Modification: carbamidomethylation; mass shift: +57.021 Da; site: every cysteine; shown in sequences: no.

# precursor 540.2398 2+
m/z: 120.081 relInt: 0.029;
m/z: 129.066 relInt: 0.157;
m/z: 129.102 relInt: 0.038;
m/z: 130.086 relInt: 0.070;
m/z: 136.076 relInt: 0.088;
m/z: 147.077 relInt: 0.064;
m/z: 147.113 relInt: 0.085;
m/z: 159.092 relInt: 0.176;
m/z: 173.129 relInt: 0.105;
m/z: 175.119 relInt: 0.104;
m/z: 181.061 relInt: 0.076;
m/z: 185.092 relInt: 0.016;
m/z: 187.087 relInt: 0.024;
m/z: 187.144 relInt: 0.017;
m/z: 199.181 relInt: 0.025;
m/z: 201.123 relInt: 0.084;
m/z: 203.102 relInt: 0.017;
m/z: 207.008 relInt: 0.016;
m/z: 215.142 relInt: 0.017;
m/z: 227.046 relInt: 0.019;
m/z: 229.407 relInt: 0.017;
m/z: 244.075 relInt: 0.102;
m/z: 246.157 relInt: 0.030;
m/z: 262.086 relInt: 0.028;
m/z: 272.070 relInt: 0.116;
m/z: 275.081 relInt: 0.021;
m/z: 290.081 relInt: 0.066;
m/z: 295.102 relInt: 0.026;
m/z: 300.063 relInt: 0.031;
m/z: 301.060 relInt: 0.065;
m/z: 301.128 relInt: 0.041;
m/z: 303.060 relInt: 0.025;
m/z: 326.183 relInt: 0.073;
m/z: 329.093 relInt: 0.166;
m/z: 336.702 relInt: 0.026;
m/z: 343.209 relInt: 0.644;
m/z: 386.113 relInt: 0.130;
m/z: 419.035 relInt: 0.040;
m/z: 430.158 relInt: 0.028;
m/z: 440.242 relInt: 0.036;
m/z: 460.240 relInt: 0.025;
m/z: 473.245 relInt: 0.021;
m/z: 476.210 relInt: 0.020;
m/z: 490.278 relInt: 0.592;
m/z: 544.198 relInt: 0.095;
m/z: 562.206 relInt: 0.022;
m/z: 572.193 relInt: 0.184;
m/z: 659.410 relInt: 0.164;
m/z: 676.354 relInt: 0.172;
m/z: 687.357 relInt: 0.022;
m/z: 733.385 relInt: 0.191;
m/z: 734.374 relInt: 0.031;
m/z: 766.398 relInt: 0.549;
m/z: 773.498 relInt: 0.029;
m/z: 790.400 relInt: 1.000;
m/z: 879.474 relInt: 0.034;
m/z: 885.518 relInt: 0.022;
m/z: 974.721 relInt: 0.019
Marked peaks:
mz,ion
175.119,y1 +R
246.157,y2 +A
343.209,y3 +P
490.278,y4 +F
676.354,y5 +W
733.385,y6 +G
790.400,y7 +G
290.081,b2 +EC
326.183,y3-NH3
272.070,b2-H2O
329.093,b3-H2O
386.113,b4-H2O
572.193,b5-H2O
262.086,a2
275.081,internal CGG
301.128,internal GGW
120.081,immonium F
159.092,immonium W
Proposed peptide: ECGGWFPAR
Posterior probability: 99%
Mods: only the fixed ones; Molecular formula: C48H66N14O13S; Monoisotopic mass: 1078.4654 Da; Precursor mass error: -0.4 ppm; Intensity explained: 61%; Bonds covered: 7 of 8; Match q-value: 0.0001; From protein: THO complex subunit 2 (LOC113508377, A0A7E5X1X0); Location: 954-962; Taxon: Trichoplusia ni

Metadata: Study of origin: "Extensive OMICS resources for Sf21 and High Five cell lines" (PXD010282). Species listed for the study: Spodoptera frugiperda and Trichoplusia ni. The sample: strain: High Five; material: cells; extract: tryptic peptides, high pH reversed-phase prefractionated; method: MaxQuant Andromeda peak list, HCD FTMS. The proteins underwent trypsin digestion. Charge deconvolution was applied to those fragments whose charge was readable.